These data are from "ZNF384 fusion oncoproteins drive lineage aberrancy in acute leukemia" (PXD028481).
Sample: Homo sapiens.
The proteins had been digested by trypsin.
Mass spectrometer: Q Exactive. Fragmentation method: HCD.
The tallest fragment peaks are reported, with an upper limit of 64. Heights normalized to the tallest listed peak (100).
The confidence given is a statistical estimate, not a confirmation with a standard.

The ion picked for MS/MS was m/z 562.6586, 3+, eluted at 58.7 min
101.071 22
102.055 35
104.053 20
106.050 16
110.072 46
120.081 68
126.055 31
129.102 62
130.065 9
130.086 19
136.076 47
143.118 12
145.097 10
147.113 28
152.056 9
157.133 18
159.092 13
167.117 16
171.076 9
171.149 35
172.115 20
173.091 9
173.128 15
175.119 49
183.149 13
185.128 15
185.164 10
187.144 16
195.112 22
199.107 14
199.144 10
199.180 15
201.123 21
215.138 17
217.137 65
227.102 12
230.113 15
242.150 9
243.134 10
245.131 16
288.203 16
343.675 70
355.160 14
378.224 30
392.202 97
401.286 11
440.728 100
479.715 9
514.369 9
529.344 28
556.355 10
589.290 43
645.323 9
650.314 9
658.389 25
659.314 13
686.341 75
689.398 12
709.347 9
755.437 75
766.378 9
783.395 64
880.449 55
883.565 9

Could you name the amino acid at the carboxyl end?
That is arginine (R).

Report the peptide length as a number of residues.
The peptide has 14 residues.

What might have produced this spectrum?
FKTQIALEPEQILR (99%)

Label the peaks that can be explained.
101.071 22 immonium Q
102.055 35 immonium E
104.053 20 unassigned
106.050 16 unassigned
110.072 46 unassigned
120.081 68 immonium F
126.055 31 unassigned
129.102 62 unassigned
130.065 9 unassigned
130.086 19 unassigned
136.076 47 unassigned
143.118 12 unassigned
145.097 10 unassigned
147.113 28 unassigned
152.056 9 unassigned
157.133 18 unassigned
159.092 13 unassigned
167.117 16 unassigned
171.076 9 unassigned
171.149 35 unassigned
172.115 20 unassigned
173.091 9 unassigned
173.128 15 unassigned
175.119 49 y1
183.149 13 unassigned
185.128 15 unassigned
185.164 10 unassigned
187.144 16 unassigned
195.112 22 unassigned
199.107 14 unassigned
199.144 10 unassigned
199.180 15 unassigned
201.123 21 unassigned
215.138 17 unassigned
217.137 65 unassigned
227.102 12 unassigned
230.113 15 unassigned
242.150 9 unassigned
243.134 10 unassigned
245.131 16 unassigned
288.203 16 y2
343.675 70 unassigned
355.160 14 unassigned
378.224 30 y6²⁺
392.202 97 unassigned
401.286 11 y3
440.728 100 unassigned
479.715 9 unassigned
514.369 9 unassigned
529.344 28 y4
556.355 10 unassigned
589.290 43 unassigned
645.323 9 unassigned
650.314 9 unassigned
658.389 25 y5
659.314 13 unassigned
686.341 75 unassigned
689.398 12 b6
709.347 9 unassigned
755.437 75 y6
766.378 9 unassigned
783.395 64 unassigned
880.449 55 unassigned
883.565 9 unassigned
Further peaks fit a co-eluting peptide: MLPPPPMWR, charge 2, m/z 562.79; its peaks: b2 245.131, y4 589.290, y5 686.341, y6 783.395, y7 880.449